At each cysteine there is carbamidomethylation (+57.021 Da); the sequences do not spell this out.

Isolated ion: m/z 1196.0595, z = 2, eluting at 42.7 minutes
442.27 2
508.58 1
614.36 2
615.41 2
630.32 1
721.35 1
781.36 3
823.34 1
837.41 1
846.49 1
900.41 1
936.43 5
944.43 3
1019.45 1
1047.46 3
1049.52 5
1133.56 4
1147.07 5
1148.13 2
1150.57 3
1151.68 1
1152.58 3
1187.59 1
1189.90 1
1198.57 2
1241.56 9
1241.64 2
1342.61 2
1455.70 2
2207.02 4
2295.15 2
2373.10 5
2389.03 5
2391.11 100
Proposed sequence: AILGSYDSELTPAEYS[Phospho]PQLTR
Estimated confidence: probable
Theoretical neutral mass: 2390.1043 Da
Precursor mass error: +0.1 ppm
Matched intensity: 79%
Cleavages seen: 9 of 20
Organism: Homo sapiens
Neutral mass: 2390.104 Da
Assignments:
  2391.11 prec+
  1241.56 y10+
  1049.52 b10+
  1147.07 prec-H3PO4++
  936.43 b9+
  2207.02 y19+
  944.43 y7+
  1047.46 y18++
  1150.57 b11+
  781.36 y6+
  1342.61 y11+
  614.36 y5+
  1455.70 y12+
  442.27 b5+

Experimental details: Taxon: Homo sapiens. Sample details: strain: HEK293T; material: cell lysate; extract: TiO2 phosphopeptide enrichment. The enzyme used for digestion was trypsin.